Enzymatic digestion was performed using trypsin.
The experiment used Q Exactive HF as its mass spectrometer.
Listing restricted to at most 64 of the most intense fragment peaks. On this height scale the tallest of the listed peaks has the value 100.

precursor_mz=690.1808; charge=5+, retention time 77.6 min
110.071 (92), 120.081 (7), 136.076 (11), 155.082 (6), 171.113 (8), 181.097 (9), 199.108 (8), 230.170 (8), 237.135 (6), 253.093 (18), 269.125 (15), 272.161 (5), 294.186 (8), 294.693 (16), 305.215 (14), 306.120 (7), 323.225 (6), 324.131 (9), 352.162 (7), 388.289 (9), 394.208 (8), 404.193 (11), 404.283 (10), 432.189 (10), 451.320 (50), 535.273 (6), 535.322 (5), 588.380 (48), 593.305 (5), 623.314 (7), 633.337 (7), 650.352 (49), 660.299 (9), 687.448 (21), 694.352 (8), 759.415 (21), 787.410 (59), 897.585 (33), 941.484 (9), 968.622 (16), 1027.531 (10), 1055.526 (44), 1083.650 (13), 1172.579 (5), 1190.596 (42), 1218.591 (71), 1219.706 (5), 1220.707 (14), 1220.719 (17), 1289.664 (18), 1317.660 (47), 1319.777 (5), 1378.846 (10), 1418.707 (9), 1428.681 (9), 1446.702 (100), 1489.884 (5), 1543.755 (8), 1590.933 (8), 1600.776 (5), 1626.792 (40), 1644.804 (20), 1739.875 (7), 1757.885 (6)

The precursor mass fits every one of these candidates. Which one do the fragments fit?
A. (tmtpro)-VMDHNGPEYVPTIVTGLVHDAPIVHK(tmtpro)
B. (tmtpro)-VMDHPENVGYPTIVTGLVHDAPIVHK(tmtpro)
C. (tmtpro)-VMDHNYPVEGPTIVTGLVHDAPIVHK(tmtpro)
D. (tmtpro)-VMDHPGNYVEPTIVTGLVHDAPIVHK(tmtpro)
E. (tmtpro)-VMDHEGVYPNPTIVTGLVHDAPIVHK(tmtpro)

The answer is (tmtpro)-VMDHPGNYVEPTIVTGLVHDAPIVHK(tmtpro), option D.

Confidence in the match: 0.99
Fragment matches: 110.07 (H immonium), 136.08 (Y immonium), 155.08 (PG internal), 171.11 (GL internal), 181.10 (PT-H2O internal), 199.11 (PT internal), 237.14 (VH internal), 253.09 (DH internal), 269.13 (PGN internal), 272.16 (TGL internal), 294.69 (y2++), 305.22 (intact tag), 324.13 (HDA internal), 352.16 (VHD internal), 394.21 (b4++), 404.28 (b1+), 432.19 (PGNY internal), 451.32 (y1+), 535.32 (b2+), 588.38 (y2+), 650.35 (b3+), 660.30 (PGNYVE internal), 687.45 (y3+), 759.42 (a4+), 787.41 (b4+), 897.59 (y5+), 941.48 (b6+), 968.62 (y6+), 1027.53 (a7+), 1055.53 (b7+), 1083.65 (y7+), 1190.60 (a8+), 1218.59 (b8+), 1220.71 (y8+), 1289.66 (a9+), 1317.66 (b9+), 1319.78 (y9+), 1418.71 (a10+), 1428.68 (b10-H2O+), 1446.70 (b10+), 1489.88 (y11+), 1543.76 (b11+), 1590.93 (y12+), 1626.79 (b12-H2O+), 1644.80 (b12+), 1739.88 (b13-H2O+), 1757.89 (b13+)